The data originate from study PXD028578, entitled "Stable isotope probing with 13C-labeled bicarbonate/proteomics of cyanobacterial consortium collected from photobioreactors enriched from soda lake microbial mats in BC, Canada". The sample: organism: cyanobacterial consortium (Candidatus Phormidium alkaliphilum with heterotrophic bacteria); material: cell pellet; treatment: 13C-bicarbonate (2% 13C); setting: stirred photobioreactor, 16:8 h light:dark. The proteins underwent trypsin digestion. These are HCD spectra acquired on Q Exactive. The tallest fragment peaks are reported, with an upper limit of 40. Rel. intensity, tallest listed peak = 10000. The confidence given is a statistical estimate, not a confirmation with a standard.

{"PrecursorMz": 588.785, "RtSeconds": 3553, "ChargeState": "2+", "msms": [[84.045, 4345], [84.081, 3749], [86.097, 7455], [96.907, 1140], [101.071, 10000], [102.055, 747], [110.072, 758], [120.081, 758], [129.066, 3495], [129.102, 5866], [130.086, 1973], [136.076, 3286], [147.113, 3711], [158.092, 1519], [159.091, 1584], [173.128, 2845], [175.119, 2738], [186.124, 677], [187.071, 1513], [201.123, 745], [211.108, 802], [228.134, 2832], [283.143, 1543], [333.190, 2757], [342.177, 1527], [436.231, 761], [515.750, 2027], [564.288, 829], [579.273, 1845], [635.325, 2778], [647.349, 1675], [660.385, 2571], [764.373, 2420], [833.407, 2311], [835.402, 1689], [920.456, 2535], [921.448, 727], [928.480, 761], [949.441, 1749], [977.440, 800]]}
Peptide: LNNAEAQFNR
Assignment confidence: probable
Order taken from the database: L1-N2, F8-N9
Peak annotations:
E-H2O immonium 84.045
L/I immonium 86.097
Q immonium 101.071
E immonium 102.055
F immonium 120.081
y(1)-NH3 158.092
y(1) 175.119
b(2)-NH3 211.108
b(2) 228.134
b(3) 342.177
y(3) 436.231
y(4) 564.288
y(5) 635.325
y(6) 764.373
y(7) 835.402
y(8) 949.441